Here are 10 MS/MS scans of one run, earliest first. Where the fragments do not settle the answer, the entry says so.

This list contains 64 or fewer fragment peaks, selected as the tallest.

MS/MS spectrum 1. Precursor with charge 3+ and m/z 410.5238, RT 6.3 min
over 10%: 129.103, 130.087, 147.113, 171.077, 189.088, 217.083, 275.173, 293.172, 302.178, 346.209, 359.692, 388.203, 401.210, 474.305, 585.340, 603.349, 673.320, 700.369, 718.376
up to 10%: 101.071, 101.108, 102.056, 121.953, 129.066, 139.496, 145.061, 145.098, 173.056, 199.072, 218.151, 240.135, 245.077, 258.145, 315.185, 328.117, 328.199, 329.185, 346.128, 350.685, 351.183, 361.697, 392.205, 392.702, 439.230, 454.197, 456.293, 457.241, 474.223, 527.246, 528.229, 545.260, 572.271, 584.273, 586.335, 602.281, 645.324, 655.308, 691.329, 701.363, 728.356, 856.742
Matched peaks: none
Sequence: unassigned

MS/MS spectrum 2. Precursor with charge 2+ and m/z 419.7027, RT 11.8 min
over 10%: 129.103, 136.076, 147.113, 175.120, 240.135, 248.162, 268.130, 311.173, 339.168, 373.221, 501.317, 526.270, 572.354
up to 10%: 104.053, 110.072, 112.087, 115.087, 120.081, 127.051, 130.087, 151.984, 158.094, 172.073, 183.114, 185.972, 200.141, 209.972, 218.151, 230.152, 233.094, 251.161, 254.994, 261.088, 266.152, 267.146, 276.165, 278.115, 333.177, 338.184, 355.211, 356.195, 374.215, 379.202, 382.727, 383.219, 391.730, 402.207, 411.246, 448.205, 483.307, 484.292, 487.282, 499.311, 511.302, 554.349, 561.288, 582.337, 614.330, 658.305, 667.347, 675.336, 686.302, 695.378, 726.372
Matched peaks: y1 +K at 147.113, y5 at 561.288, y6 +N at 675.336, b2 +YN at 278.115, y1-H2O at 129.103, y1-NH3 at 130.087, y6-NH3 at 658.305, b2-NH3 at 261.088, imm Y at 136.076
Sequence: YNEDAVK 0.40

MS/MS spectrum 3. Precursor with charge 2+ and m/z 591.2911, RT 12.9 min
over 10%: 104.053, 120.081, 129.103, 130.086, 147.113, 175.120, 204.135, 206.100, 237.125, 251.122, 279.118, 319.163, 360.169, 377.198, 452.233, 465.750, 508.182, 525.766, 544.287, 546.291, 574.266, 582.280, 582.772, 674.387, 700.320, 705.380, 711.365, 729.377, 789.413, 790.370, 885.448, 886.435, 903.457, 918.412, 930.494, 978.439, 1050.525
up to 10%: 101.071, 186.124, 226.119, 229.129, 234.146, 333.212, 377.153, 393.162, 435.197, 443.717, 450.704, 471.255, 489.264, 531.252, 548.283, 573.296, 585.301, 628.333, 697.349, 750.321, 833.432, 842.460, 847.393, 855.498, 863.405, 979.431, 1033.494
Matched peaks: y1 +K at 147.113, y2 +G at 204.135, b2 +KG at 186.124, b9 at 978.439, y1-H2O at 129.103, y1-NH3 at 130.086, y7-H2O at 790.370, y8-H2O at 847.393, y9-NH3 at 979.431, precursor-H2O²⁺ at 582.280, precursor-NH3²⁺ at 582.772, imm M at 104.053
Sequence: KGMGKSMEEGK 0.30
Probably mixed in: GELKAETIPQEKDVSK/3 at m/z 591.32, with y2 at 234.146, y3 at 333.212, b6 at 628.333, y6 at 705.380, b7 at 729.377, y7 at 833.432, b8 at 842.460, y8 at 930.494

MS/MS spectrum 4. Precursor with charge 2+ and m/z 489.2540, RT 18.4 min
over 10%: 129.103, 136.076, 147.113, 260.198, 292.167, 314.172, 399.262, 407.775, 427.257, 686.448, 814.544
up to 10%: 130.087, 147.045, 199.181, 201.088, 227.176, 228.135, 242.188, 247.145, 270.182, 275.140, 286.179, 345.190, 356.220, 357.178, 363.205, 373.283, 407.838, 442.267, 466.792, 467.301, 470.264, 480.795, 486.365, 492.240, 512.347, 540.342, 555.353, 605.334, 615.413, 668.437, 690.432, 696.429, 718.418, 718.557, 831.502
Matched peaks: none
Sequence: no confident match
Some peaks fit a peptide that may have been co-isolated: YKAEILLK/2 at m/z 489.31, with y1 at 147.113, y2 at 260.198, b2 at 292.167, b3 at 363.205, y3 at 373.283, y4 at 486.365, y6 at 686.448, b6 at 718.418, y7 at 814.544, b7 at 831.502

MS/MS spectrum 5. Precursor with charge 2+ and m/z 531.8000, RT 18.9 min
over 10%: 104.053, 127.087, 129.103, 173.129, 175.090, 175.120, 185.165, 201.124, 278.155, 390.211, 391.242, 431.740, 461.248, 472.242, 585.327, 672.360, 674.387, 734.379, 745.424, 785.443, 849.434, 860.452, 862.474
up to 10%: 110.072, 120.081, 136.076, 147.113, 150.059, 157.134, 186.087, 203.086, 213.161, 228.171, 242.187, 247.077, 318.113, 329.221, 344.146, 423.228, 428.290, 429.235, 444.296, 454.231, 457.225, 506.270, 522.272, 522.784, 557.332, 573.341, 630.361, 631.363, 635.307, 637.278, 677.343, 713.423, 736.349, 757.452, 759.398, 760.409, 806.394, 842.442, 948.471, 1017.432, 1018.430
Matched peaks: y1 +K at 147.113, y6 at 677.343, y7 +G at 734.379, y8 +K at 862.474, y8²⁺ at 431.740, b2 +LS at 201.124, b3 +K at 329.221, y1-H2O at 129.103, y2-H2O at 242.187, y8-NH3²⁺ at 423.228, a2 at 173.129, precursor-H2O²⁺ at 522.784
Sequence: LSKGSSENIK 0.40

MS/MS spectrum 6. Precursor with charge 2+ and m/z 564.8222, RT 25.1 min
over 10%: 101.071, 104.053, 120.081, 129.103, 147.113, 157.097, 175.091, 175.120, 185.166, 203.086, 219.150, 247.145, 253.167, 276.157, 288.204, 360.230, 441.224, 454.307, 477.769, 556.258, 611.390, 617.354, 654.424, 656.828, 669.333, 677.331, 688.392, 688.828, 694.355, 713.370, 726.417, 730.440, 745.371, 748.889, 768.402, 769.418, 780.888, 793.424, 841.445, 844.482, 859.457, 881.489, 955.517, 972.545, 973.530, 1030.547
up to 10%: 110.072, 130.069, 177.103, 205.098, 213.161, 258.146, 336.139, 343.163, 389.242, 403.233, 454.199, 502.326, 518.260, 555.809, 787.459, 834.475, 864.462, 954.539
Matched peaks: y1 +K at 147.113, y2 +E at 276.157, y3 +I at 389.242, y4 +L at 502.326, y5 +D at 617.354, y6 +L at 730.440, y7 +N at 844.482, y8 +Q at 972.545, b2 +GV at 157.097, y2-H2O at 258.146, y8-H2O at 954.539, y8-NH3 at 955.517, y8-H2O²⁺ at 477.769, a2 at 129.103, precursor-H2O²⁺ at 555.809, imm Q at 101.071
Sequence: GVQNLDLIEK 0.90
Theoretical neutral mass: 1127.6186 Da
Error: +9.9 ppm
Matched intensity: 20%

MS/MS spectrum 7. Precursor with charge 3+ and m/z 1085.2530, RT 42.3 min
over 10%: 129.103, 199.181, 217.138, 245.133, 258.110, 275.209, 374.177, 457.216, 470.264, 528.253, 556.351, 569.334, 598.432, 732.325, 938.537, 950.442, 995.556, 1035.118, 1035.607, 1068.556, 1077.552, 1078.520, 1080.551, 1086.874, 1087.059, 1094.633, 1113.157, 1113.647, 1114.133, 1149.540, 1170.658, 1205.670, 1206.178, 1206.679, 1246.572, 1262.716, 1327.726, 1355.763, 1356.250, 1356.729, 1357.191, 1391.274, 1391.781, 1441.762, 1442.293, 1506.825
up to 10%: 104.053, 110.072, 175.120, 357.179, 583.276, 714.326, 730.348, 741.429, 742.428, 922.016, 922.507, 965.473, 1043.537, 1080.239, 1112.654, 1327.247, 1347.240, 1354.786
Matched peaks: none
Sequence: unknown

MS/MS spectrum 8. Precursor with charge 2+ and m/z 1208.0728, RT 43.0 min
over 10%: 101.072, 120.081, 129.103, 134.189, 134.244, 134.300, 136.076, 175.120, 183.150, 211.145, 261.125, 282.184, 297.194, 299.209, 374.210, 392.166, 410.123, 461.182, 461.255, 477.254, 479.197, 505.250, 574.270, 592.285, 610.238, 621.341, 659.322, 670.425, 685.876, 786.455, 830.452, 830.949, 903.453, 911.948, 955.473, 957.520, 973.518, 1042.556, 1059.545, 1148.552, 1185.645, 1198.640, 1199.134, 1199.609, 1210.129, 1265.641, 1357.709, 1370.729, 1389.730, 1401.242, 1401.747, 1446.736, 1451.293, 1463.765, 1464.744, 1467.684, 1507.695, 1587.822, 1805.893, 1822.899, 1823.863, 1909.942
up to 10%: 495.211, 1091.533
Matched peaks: none
Sequence: no confident match

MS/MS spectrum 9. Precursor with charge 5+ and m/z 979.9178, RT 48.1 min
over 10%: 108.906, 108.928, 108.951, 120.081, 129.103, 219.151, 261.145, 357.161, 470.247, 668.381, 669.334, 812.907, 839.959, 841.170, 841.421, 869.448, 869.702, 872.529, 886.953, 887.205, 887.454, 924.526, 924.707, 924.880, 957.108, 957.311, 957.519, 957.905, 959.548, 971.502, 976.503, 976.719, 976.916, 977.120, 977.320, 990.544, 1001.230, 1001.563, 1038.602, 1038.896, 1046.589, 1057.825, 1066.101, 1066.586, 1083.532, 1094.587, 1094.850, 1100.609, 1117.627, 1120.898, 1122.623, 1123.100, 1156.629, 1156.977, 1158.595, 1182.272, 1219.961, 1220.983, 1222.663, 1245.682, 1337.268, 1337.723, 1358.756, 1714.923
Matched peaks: none
Sequence: unidentified

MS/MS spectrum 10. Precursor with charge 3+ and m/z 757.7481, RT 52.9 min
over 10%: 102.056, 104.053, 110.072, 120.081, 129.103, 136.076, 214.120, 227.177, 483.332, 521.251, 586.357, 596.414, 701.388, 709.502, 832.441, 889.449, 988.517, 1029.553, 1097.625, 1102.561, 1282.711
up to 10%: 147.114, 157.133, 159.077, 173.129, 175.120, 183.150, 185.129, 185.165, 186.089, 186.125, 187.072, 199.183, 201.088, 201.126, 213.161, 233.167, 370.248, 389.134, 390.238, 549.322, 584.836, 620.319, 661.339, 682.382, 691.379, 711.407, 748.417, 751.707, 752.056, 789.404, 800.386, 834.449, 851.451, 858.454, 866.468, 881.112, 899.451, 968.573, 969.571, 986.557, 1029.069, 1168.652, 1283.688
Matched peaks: none
Sequence: unassigned

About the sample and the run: Species listed for the study: Nitratidesulfovibrio vulgaris str. Hildenborough and Methanococcus maripaludis S2. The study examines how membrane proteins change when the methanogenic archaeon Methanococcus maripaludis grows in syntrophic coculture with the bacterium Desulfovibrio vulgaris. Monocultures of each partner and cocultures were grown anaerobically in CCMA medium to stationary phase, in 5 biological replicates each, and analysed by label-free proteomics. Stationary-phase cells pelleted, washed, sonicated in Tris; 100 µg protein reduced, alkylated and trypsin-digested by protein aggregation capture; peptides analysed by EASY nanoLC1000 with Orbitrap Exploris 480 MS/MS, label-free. The sample: material: whole cells; medium: CCMA medium, anaerobic, 37 °C; time: stationary phase. Digested with trypsin. Instrument: Orbitrap Exploris 480, HCD.